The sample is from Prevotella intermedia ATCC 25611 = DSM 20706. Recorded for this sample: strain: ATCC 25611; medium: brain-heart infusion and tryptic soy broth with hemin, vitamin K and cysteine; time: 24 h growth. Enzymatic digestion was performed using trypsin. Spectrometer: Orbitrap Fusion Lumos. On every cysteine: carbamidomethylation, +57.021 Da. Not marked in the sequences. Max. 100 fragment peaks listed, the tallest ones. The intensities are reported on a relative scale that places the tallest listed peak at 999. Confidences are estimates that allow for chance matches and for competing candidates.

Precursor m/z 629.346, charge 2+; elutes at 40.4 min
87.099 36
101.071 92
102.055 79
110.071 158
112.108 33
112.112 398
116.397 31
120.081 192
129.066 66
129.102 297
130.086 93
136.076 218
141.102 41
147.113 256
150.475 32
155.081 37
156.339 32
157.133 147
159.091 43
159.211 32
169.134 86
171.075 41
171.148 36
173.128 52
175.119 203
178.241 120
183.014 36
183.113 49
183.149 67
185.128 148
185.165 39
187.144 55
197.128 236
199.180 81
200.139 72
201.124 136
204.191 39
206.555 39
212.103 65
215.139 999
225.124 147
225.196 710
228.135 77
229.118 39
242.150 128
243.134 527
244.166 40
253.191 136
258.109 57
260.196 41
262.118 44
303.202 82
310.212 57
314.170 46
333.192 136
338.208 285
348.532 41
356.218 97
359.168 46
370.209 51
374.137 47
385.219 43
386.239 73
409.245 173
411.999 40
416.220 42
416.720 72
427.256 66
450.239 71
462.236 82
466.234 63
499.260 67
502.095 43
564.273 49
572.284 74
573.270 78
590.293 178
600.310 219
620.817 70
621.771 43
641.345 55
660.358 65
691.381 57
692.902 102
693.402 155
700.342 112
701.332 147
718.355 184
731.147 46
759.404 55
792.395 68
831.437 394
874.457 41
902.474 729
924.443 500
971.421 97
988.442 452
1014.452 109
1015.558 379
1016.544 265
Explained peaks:
101.07 Q immonium
102.06 a1
129.10 y1-H2O
130.09 y1-NH3
147.11 y1
159.09 W immonium
215.14 a2
225.12 b2-H2O
243.13 b2
333.19 y2
338.21 b3-H2O
356.22 b3
370.21 internal-LQQ
409.25 b4-H2O
416.22 y6^2
427.26 b4
462.24 y3
572.28 y4-H2O
573.27 y4-NH3
590.29 y4
700.34 y5-H2O
701.33 y5-NH3
718.36 y5
831.44 y6
902.47 y7
1015.56 y8
Putative IDs: {"EIIALQQEWK": 0.99}
Modifications: none; Intensity explained: 43%; Bonds covered: 8 of 9; Neutral mass: 1256.677 Da; Residues whose order the peaks leave open: E1-I2